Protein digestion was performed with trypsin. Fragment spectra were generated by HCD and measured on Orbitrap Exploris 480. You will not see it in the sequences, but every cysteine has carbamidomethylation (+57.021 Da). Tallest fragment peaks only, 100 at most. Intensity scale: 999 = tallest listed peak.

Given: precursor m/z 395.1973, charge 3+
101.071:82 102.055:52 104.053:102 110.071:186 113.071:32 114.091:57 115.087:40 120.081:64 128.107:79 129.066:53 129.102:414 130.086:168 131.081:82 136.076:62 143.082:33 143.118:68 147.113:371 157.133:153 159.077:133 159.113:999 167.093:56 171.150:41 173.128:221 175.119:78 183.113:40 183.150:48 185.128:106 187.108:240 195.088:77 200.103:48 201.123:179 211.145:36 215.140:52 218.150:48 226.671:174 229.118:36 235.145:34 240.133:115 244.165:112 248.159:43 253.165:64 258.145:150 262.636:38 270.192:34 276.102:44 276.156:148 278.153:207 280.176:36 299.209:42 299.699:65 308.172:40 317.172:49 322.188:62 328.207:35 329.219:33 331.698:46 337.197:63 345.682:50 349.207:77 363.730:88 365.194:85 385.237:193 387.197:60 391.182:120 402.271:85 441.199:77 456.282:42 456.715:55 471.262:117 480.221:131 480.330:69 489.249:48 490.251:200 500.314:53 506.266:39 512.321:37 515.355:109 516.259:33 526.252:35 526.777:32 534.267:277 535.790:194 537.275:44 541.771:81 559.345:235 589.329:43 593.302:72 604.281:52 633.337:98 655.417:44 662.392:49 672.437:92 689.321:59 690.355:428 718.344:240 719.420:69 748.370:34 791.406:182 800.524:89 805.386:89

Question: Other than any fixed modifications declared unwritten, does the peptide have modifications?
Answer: None.

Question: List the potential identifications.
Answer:
* TGIGHPDIDMK, probability 99%

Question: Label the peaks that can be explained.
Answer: 104.053 = imm(M), 110.071 = imm(H), 129.102 = y1-H2O, 130.086 = y1-NH3, 131.081 = a2, 147.113 = y1, 159.077 = b2, 244.165 = a3, 278.153 = y2, 387.197 = b8-H2O++, 456.715 = y8++, 506.266 = y4, 541.771 = y10++, 718.344 = y6, 791.406 = b8
Probable second peptide in the scan: LAAQKLPITTK [z=3] - 185.128 = b2, 248.159 = y2, 349.207 = y3, 512.321 = b5, 559.345 = y5, 800.524 = y7